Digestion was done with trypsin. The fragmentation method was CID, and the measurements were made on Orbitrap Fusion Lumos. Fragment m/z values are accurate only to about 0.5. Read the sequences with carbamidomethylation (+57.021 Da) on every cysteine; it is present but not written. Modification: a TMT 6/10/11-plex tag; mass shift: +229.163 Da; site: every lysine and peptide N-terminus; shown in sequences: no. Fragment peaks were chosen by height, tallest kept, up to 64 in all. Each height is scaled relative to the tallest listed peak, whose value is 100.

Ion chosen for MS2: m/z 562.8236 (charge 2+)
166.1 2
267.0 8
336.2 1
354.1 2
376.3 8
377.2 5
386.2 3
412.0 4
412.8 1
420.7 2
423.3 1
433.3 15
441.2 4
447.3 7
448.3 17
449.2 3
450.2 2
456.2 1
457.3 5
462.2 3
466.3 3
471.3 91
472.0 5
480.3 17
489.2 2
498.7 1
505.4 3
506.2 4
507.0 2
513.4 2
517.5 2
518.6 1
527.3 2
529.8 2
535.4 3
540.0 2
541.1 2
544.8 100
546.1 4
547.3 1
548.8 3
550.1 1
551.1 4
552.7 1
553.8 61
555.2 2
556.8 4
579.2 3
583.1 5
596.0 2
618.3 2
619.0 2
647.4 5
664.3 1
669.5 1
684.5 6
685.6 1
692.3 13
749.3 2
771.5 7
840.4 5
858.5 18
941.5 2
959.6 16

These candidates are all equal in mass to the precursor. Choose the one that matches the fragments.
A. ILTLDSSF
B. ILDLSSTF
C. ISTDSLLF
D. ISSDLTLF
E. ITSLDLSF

Candidate B. Matching the b and y ions to the spectrum gives 4 for A, 11 for B, 2 for C, 3 for D and 2 for E.

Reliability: near certain, 99%
Assignments:
166.1 → y(1)
267.0 → y(2)
354.1 → y(3)
441.2 → y(4)
684.5 → b(4)
771.5 → b(5)
858.5 → b(6)
959.6 → b(7)
840.4 → b(6)-H2O
553.8 → precursor-H2O 2+
685.6 → b(4) isotope